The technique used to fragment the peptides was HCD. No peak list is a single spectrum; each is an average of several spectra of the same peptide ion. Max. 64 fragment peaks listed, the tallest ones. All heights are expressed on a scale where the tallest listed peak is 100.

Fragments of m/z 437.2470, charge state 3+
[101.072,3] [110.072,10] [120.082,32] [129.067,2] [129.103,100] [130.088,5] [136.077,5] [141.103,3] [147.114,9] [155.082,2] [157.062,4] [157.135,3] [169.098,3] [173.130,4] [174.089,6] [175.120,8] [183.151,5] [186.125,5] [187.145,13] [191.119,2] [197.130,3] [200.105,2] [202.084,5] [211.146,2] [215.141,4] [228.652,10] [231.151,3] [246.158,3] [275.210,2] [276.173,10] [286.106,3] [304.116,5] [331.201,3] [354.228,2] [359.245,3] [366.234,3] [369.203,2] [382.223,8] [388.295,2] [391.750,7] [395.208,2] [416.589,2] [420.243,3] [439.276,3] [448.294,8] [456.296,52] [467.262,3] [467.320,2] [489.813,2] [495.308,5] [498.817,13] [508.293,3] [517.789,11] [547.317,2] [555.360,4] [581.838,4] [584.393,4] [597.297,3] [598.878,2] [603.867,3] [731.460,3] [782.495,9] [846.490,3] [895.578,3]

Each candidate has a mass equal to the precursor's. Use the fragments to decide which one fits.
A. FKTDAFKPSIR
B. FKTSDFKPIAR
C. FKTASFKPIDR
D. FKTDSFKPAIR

Choose B, FKTSDFKPIAR.

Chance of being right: 0.99
Peak annotations: {"175.120": "y1", "246.158": "y2", "359.245": "y3", "456.296": "y4", "228.652": "y4^2", "584.393": "y5", "731.460": "y6", "366.234": "y6^2", "846.490": "y7", "467.262": "y8^2", "517.789": "y9^2", "581.838": "y10^2", "276.173": "b2", "286.106": "int(TSD-18)", "304.116": "int(TSD)", "120.082": "Imm-F"}